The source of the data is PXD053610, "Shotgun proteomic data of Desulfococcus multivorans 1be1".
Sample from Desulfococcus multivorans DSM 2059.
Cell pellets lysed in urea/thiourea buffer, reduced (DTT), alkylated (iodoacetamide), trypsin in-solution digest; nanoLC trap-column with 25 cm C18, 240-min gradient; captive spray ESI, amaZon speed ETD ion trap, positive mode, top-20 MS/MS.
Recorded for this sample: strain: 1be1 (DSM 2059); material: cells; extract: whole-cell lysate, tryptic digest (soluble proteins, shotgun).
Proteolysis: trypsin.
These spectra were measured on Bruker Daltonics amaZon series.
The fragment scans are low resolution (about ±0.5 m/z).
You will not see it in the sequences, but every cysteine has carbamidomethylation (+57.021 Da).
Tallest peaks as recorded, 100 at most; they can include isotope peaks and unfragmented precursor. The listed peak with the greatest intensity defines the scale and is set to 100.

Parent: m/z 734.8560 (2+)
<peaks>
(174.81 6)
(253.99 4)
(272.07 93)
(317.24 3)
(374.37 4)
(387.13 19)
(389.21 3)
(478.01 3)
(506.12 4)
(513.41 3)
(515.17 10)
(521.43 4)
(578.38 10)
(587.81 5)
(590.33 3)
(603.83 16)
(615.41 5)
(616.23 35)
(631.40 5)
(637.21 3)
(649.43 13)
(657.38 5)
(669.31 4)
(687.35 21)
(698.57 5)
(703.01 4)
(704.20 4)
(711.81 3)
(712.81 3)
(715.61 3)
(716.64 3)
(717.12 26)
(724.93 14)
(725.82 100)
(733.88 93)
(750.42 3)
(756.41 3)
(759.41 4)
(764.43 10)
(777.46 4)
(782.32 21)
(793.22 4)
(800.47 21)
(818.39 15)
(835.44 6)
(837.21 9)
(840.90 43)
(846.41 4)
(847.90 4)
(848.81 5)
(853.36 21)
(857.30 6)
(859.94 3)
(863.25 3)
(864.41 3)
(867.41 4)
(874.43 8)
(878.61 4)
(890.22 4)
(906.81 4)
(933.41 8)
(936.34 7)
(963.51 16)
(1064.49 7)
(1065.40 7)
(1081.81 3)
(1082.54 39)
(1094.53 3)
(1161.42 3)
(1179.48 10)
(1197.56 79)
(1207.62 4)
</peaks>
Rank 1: VGMSMYLATQDPR [firm, 99%]
Formula: C62H101N17O20S2
Calculated monoisotopic mass: 1467.6850 Da
Precursor mass error: +8.5 ppm
Cleavages seen: 8 of 12
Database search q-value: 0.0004
Protein match: 3-hydroxyacyl-CoA dehydrogenase NAD-binding protein (dsmv_3638, S7T603)
Location: 252-264
Protein's organism: Desulfococcus multivorans
Observed mass: 1467.697 Da
Order not shown by the fragments: V1-S4, P12-R13
Labelled peaks:
  272.07 y2
  387.13 y3
  515.17 y4
  616.23 y5
  687.35 y6
  800.47 y7
  963.51 y8
  1094.53 y9
  506.12 b5
  782.32 b7
  853.36 b8
  1082.54 b10
  1197.56 b11
  764.43 b7-H2O
  835.44 b8-H2O
  936.34 b9-H2O
  1064.49 b10-H2O
  1179.48 b11-H2O
  725.82 p-H2O++